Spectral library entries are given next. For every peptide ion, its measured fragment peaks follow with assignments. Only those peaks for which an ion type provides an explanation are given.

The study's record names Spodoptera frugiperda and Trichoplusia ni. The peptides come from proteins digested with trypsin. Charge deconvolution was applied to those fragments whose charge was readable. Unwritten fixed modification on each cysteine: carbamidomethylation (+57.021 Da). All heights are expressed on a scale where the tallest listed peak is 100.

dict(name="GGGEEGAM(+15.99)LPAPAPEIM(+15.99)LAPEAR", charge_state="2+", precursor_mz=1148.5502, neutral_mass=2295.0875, moz=[175.12, 240.13, 244.09, 246.16, 276.10, 316.11, 430.16, 472.25, 540.20, 543.29, 558.21, 641.25, 656.37, 687.24, 705.26, 754.33, 818.34, 1078.59, 1142.59, 1246.68, 1310.68, 1317.72, 1414.77, 1478.77, 1527.85], rel_int=[11, 3, 3, 11, 6, 4, 4, 24, 6, 6, 3, 8, 5, 5, 4, 13, 4, 18, 18, 32, 24, 5, 100, 52, 10], label=["y1", "APA internal", "GGE internal", "y2", "GAM(+15.99) internal", "GEE internal", "b5", "y4", "b7-H2O", "y5", "b7", "b8-CH4SO", "y6", "b8-H2O", "b8", "b9-CH4SO", "b9", "y10-CH4SO", "y10", "y12-CH4SO", "y12", "y13-CH4SO", "y14-CH4SO", "y14", "y15-CH4SO"])
Est. probability: 99%

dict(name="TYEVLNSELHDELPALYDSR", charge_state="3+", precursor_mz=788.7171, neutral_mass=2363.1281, moz=[110.07, 136.08, 169.10, 175.12, 201.12, 202.08, 228.13, 229.12, 237.12, 251.15, 253.09, 262.15, 265.12, 293.11, 331.12, 377.18, 382.14, 394.16, 493.23, 495.22, 540.24, 653.32, 724.36, 821.41, 934.50, 1063.54, 1178.57, 1315.63, 1428.71, 1758.83, 1871.91, 1970.98, 2082.00, 2100.02], rel_int=[8, 15, 3, 4, 6, 4, 3, 4, 100, 3, 4, 44, 35, 6, 4, 3, 2, 18, 3, 5, 6, 6, 5, 43, 8, 11, 18, 25, 7, 7, 9, 5, 3, 7], label=["H immonium", "Y immonium", "PA internal", "y1", "EV-CO internal", "NS internal", "LN internal", "EV internal", "a2", "LH internal", "HD internal", "y2", "b2", "YE internal", "NSE internal", "y3", "HDE internal", "b3", "b4", "ELHD internal", "y4", "y5", "y6", "y7", "y8", "y9", "y10", "y11", "y12", "y15", "y16", "y17", "y18-H2O", "y18"])
Est. probability: 99%

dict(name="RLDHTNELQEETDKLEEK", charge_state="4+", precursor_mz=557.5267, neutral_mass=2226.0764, moz=[110.07, 129.10, 130.09, 147.11, 258.15, 276.16, 385.22, 387.19, 518.28, 522.28, 605.32, 623.32, 646.38, 719.36, 737.37, 761.41, 838.42, 848.40, 862.45, 866.41, 951.50, 961.48, 979.50, 1089.54, 1107.55], rel_int=[25, 62, 24, 25, 24, 17, 40, 10, 14, 47, 13, 14, 10, 21, 23, 11, 21, 33, 14, 100, 12, 23, 41, 15, 22], label=["H immonium", "y1-H2O", "y1-NH3", "y1", "y2-H2O", "y2", "b3", "y3-H2O", "y4", "b4", "b5-H2O", "b5", "y5", "b6-H2O", "b6", "y6", "a7", "b7-H2O", "y7", "b7", "a8", "b8-H2O", "b8", "b9-H2O", "b9"])
Est. probability: 99%

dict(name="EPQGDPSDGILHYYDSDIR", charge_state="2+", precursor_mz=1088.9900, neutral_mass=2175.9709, moz=[110.07, 175.12, 186.09, 199.11, 209.09, 226.12, 288.20, 300.12, 301.11, 337.15, 357.14, 394.17, 398.17, 470.23, 490.26, 509.20, 583.31, 605.29, 768.35, 931.41, 1068.47, 1181.56, 1351.66, 1466.69, 1553.72, 1650.78], rel_int=[5, 19, 4, 5, 9, 4, 100, 7, 15, 30, 10, 6, 7, 6, 23, 14, 5, 6, 17, 31, 35, 26, 30, 5, 7, 59], label=["H immonium", "y1", "QG internal", "a2", "b2-H2O", "PQ internal", "y2", "DPS internal", "QGD internal", "b3-H2O", "GDPS internal", "b4-H2O", "PQGD internal", "PSDGI internal", "y4", "b5-H2O", "PSDGIL internal", "y5", "y6", "y7", "y8", "y9", "y11", "y12", "y13", "y14"])
Est. probability: 99%

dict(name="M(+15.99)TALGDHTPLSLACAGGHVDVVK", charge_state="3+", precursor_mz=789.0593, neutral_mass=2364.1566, moz=[110.07, 129.10, 130.09, 133.04, 147.11, 221.10, 246.18, 249.09, 320.13, 345.25, 411.16, 460.28, 559.35, 753.43, 779.37, 810.45, 825.35, 843.36, 881.49, 1025.51, 1041.51, 1053.50, 1112.55, 1122.52, 1140.54, 1225.63, 1235.61, 1522.80], rel_int=[64, 37, 43, 37, 67, 22, 23, 98, 35, 19, 18, 29, 20, 20, 22, 90, 18, 25, 72, 24, 100, 24, 68, 85, 36, 19, 19, 27], label=["H immonium", "y1-H2O", "y1-NH3", "C(cam) immonium", "y1", "a2", "y2", "b2", "b3", "y3", "GDHT internal", "y4", "y5", "y7", "b8-CH4SO", "y8", "b8-H2O", "b8", "y9", "a10", "y10", "b10", "y11", "b11-H2O", "b11", "y12", "b12-H2O", "y15"])
Est. probability: 98%

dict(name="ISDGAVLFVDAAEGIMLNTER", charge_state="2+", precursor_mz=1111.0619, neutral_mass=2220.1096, moz=[120.08, 175.12, 228.13, 244.09, 260.09, 261.16, 331.12, 341.22, 343.16, 416.22, 426.20, 444.21, 515.28, 519.25, 525.27, 543.28, 632.33, 763.38, 933.48, 1062.52, 1133.56, 1204.60, 1319.63, 1418.69, 1565.77, 1678.84, 1777.92], rel_int=[17, 35, 21, 25, 14, 8, 50, 14, 12, 14, 12, 20, 14, 11, 17, 36, 12, 31, 53, 28, 38, 76, 100, 71, 87, 64, 11], label=["F immonium", "y1", "LN internal", "DGA internal", "SDG internal", "LF internal", "SDGA internal", "GAVL internal", "DGAV internal", "a5", "b5-H2O", "b5", "a6", "y4", "b6-H2O", "b6", "y5", "y6", "y8", "y9", "y10", "y11", "y12", "y13", "y14", "y15", "y16"])
Est. probability: 99%